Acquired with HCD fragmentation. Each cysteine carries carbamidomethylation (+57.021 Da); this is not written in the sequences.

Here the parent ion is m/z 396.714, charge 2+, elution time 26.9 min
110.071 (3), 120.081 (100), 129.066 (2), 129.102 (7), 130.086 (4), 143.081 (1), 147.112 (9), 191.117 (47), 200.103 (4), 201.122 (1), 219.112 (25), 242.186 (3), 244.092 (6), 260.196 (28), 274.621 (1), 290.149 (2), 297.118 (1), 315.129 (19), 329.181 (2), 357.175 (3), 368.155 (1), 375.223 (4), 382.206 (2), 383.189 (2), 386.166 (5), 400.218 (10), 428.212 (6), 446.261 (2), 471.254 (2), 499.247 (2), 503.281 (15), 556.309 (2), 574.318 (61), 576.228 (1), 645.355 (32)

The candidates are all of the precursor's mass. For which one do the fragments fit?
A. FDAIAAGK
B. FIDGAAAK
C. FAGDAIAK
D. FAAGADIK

Pick D, FAAGADIK.

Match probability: 0.99
Peak assignments: 120.081 [immonium F]; 574.318 [y6]; 191.117 [a2]; 645.355 [y7]; 260.196 [y2]; 219.112 [b2]; 315.129 [internal AGAD]; 503.281 [y5]; 147.112 [y1]; 129.102 [y1-H2O]; 244.092 [internal GAD]; 375.223 [y3]; 130.086 [y1-NH3]; 200.103 [internal AAG]; 242.186 [y2-H2O]; 357.175 [internal GADI]; 446.261 [y4]; 129.066 [internal AG]; 290.149 [b3]; 556.309 [y6-H2O]; 143.081 [internal AA]